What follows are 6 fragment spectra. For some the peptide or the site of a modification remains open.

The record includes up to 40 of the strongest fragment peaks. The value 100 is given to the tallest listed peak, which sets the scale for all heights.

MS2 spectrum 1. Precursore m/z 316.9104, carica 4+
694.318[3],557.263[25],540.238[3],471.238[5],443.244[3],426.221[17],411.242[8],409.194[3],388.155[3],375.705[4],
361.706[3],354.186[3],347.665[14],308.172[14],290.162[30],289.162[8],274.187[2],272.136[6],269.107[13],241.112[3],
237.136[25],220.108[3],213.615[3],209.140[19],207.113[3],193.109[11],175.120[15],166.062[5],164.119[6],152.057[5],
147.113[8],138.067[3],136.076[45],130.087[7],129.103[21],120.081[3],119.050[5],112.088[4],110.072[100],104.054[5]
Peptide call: HVAYVHMHNR via the M+1 peak, confident
Modified residues: none; Monoisotopic mass: 1262.6091 Da; Bonds covered: 8 of 9; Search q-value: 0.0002; Protein match: DNA replication licensing factor MCM7 (MCM7, Q7SD07); Organism: Neurospora crassa; Measured neutral mass: 1263.612 Da (M+1 peak)
Peak identities:
mz,ion
104.054,imm(M)
110.072,imm(H)
112.088,imm(R-NH3)
136.076,imm(Y)
175.120,y1
209.140,a2
213.615,y3^2+
237.136,b2
241.112,internal HM-CO
269.107,internal HM
272.136,y2-NH3
289.162,y2
290.162,b3-H2O
308.172,b3
347.665,y5^2+
354.186,b6^2+
409.194,y3-NH3
426.221,y3
443.244,a4
471.238,b4
540.238,y4-NH3
557.263,y4
694.318,y5

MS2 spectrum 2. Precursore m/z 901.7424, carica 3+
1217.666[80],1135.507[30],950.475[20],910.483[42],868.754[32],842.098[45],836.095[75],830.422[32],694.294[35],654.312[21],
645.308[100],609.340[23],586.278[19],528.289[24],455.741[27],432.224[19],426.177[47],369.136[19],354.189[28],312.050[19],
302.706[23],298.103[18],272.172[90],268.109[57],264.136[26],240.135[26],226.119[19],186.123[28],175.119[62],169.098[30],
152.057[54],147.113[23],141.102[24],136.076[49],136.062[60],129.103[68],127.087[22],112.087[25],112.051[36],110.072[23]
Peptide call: RQS[Phospho]YYEASPRS[Phospho]PPLPPASPSAQR via the M+1 peak, doubtful; alternatively RQSYYEAS[Phospho]PRS[Phospho]PPLPPASPSAQR via the M+1 peak, doubtful; alternatively RQS[Phospho]YYEAS[Phospho]PRSPPLPPASPSAQR via the M+1 peak, doubtful
Same sequence; the site is what is uncertain.
Measured neutral mass: 2702.205 Da (M+1 peak)
Peak identities for the first candidate:
mz,ion
112.087,imm(R-NH3)
136.076,imm(Y)
175.119,y1
354.189,b3-H3PO4
455.741,y9^2+
609.340,y12^2+
694.294,b11-H3PO4^2+
868.754,p-H3PO4^3+
910.483,y9
1217.666,y12

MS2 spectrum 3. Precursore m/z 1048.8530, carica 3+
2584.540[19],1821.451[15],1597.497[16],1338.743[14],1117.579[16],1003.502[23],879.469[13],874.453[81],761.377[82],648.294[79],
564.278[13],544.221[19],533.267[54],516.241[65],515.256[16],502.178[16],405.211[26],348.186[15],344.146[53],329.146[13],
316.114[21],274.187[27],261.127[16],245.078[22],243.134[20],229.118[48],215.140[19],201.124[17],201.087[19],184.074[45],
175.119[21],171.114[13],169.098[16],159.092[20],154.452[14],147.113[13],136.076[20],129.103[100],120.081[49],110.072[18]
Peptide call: LDDEAAEQLLGGAIKDADAMLEIIDQGNSK via the M+1 peak, fairly confident
Modified residues: none; Monoisotopic mass: 3142.5340 Da; Bonds covered: 11 of 29; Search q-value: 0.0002; Protein match: 3'(2'),5'-bisphosphate nucleotidase (NCU04069, Q7RZE9); Organism: Neurospora crassa; Measured neutral mass: 3143.537 Da (M+1 peak)
Peak identities:
mz,ion
129.103,y1-H2O
147.113,y1
171.114,internal LG
201.087,internal EA
201.124,a2
215.140,internal LE-CO
229.118,b2
243.134,internal LE
245.078,internal DE
316.114,internal DEA
329.146,internal AEQ
344.146,b3
348.186,y3
405.211,y4
515.256,y5-H2O
516.241,y5-NH3
533.267,y5
544.221,b5
648.294,y6
761.377,y7
874.453,y8
1003.502,y9

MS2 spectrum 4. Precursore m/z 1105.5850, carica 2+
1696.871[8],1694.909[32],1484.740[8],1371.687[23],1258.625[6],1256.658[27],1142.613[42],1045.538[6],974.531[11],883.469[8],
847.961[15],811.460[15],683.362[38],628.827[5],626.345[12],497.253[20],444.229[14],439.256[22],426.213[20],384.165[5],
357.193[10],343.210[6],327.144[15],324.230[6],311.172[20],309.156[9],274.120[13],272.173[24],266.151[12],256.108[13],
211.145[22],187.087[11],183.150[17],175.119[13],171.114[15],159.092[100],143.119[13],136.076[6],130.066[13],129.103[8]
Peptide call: GIWSAPLIDNPAYKGPWAPR via the M+1 peak, confident
Modified residues: none; Monoisotopic mass: 2208.1480 Da; Bonds covered: 14 of 19; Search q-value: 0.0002; Protein match: Calreticulin (NCU09265, Q7SF45); Organism: Neurospora crassa; Measured neutral mass: 2209.155 Da (M+1 peak)
Peak identities:
mz,ion
136.076,imm(Y)
143.119,a2
159.092,imm(W)
171.114,b2
175.119,y1
183.150,internal PL-CO
211.145,internal PL
256.108,internal WS-H2O
272.173,y2
274.120,internal WS
324.230,internal PLI
343.210,y3
357.193,b3
426.213,b4-H2O
439.256,internal PLID
444.229,b4
497.253,b5-H2O
626.345,y5
628.827,y11^2+
683.362,y6
811.460,y7
847.961,y15^2+
883.469,y16^2+
974.531,y8
1142.613,y10
1256.658,y11
1371.687,y12
1694.909,y15

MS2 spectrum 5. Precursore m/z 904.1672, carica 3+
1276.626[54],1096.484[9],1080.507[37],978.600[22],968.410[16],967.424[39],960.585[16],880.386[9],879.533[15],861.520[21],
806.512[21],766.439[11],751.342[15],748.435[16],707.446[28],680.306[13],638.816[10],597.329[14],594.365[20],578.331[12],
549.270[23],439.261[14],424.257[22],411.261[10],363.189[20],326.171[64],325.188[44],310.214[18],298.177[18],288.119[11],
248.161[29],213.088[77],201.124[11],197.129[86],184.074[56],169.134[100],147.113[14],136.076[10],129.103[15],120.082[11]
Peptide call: TAPVQVGLLVP[Oxidation]DLIPVISEAMWDTK via the M+2 peak, confident
Modified residues: oxidation on P11; Monoisotopic mass: 2707.4506 Da; Bonds covered: 13 of 24; Protein match: Elongation factor 3 (NCU07922, Q7S9Z6); Organism: Neurospora crassa; Measured neutral mass: 2709.480 Da (M+2 peak)
Peak identities:
mz,ion
129.103,y1-H2O
147.113,y1
248.161,y2
288.119,internal SEA
310.214,internal IPV
325.188,internal PVQ
363.189,y3
424.257,internal PVQV
549.270,y4
578.331,b6-H2O
594.365,internal PVQVGL
597.329,internal PVISEA
638.816,y11^2+
680.306,y5
748.435,b8-H2O
751.342,y6
766.439,b8
861.520,b9-H2O
879.533,b9
880.386,y7
960.585,b10-H2O
967.424,y8
978.600,b10
1080.507,y9
1276.626,y11

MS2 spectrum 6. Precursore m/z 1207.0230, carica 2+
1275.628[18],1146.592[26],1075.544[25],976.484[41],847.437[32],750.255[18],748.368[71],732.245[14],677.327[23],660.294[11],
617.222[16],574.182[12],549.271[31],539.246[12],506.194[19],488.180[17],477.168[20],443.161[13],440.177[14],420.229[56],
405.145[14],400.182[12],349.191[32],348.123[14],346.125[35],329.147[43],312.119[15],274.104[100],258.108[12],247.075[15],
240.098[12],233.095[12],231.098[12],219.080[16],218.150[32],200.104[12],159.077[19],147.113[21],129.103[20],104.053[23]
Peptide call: SADMTEDMQQEAVEVAQEAMAK via the M+1 peak, fairly confident
Modified residues: none; Monoisotopic mass: 2411.0291 Da; Bonds covered: 16 of 21; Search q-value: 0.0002; Protein match: Dynein light chain (NCU02610, V5IRH6); Organism: Neurospora crassa; Measured neutral mass: 2412.031 Da (M+1 peak)
Peak identities:
mz,ion
104.053,imm(M)
129.103,y1-H2O
147.113,y1
159.077,b2
200.104,internal AQ
218.150,y2
219.080,internal DM-CO
231.098,internal TE
233.095,internal MT
240.098,internal QE-H2O
247.075,internal DM
258.108,internal QE
274.104,b3
329.147,internal QEA
346.125,internal TED
348.123,internal DMT
349.191,y3
400.182,internal AQEA
405.145,b4
420.229,y4
477.168,internal DMTE
488.180,b5-H2O
506.194,b5
549.271,y5
617.222,b6-H2O
677.327,y6
732.245,b7-H2O
748.368,y7
847.437,y8
976.484,y9
1075.544,y10
1146.592,y11
1275.628,y12

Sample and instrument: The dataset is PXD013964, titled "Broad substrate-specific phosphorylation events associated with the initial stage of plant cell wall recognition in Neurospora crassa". The sample originates from Neurospora crassa. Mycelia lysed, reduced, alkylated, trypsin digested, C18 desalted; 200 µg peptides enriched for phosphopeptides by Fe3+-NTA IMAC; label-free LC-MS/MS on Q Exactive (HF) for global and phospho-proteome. Protease: trypsin.